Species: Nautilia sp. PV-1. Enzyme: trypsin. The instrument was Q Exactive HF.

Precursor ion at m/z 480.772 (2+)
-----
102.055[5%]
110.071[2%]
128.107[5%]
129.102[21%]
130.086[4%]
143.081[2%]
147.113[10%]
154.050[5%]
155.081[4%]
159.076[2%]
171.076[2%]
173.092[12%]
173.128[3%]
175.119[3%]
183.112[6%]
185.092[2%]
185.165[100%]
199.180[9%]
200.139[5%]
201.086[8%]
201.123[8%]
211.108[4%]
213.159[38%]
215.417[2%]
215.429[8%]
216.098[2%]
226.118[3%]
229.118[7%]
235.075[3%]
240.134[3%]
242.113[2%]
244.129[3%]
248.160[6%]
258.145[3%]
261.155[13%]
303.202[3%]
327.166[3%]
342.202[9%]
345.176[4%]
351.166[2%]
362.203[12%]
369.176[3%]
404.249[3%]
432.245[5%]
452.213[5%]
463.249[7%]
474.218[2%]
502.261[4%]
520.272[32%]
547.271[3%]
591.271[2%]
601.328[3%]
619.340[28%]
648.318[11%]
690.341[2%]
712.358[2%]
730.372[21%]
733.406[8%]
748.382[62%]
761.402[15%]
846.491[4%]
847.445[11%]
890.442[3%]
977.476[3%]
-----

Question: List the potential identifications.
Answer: LVEVGTTNK
Confidence: almost certain, 99%

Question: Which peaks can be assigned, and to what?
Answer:
m/z 102.06: imm. E
m/z 129.10: y_1-18
m/z 130.09: y_1-17
m/z 147.11: y_1
m/z 159.08: GT internal
m/z 185.17: a_2
m/z 201.12: VE-28 internal
m/z 211.11: VE-18 internal
m/z 213.16: b_2
m/z 216.10: TN internal
m/z 229.12: VE internal
m/z 240.13: VGT-18 internal
m/z 244.13: y_2-17
m/z 258.15: VGT internal
m/z 261.16: y_2
m/z 342.20: b_3
m/z 345.18: y_3-17
m/z 362.20: y_3
m/z 463.25: y_4
m/z 502.26: y_5-18
m/z 520.27: y_5
m/z 601.33: y_6-18
m/z 619.34: y_6
m/z 730.37: y_7-18
m/z 748.38: y_7
m/z 847.45: y_8

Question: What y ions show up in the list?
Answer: y1, y2, y3, y4, y5, y6, y7 and y8.

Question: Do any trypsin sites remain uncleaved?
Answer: None present.